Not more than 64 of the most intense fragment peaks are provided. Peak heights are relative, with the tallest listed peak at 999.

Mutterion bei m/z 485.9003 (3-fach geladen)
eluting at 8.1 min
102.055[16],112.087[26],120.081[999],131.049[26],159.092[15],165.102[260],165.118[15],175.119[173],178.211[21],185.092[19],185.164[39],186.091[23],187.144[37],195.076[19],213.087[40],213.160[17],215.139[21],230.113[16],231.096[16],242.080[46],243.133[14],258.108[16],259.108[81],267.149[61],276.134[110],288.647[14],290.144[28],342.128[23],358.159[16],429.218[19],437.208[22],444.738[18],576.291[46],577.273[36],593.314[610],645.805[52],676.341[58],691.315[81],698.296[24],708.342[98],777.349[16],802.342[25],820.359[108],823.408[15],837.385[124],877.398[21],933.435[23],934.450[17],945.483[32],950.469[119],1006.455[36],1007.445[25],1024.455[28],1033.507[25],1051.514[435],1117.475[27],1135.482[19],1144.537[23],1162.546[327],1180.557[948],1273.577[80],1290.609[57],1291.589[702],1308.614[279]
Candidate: FQETLEDFRDR (confidence 0.99)
Molecular formula: C63H94N18O22
Monoisotopic mass: 1454.6790 Da
Error: +0.0 ppm
Bond coverage: 9 of 10
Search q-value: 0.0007
Matched peaks: 102.055 [imm E]; 112.087 [imm R-NH3]; 120.081 [imm F]; 175.119 [y1]; 187.144 [internal TL-CO]; 213.087 [internal ET-H2O]; 215.139 [internal TL]; 230.113 [internal QE-CO]; 231.096 [internal ET]; 243.133 [internal LE]; 258.108 [internal QE]; 259.108 [b2-NH3]; 276.134 [b2]; 288.647 [y4-NH3^2]; 290.144 [y2]; 358.159 [internal LED]; 429.218 [y3-NH3]; 576.291 [y4-NH3]; 593.314 [y4]; 645.805 [y10-H2O^2]; 691.315 [y5-NH3]; 708.342 [y5]; 820.359 [y6-NH3]; 837.385 [y6]; 933.435 [y7-NH3]; 950.469 [y7]; 1033.507 [y8-H2O]; 1051.514 [y8]; 1162.546 [y9-H2O]; 1180.557 [y9]; 1290.609 [y10-H2O]; 1291.589 [y10-NH3]; 1308.614 [y10]

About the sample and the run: Peptides were produced with trypsin as the protease. Instrument | Orbitrap Fusion Lumos.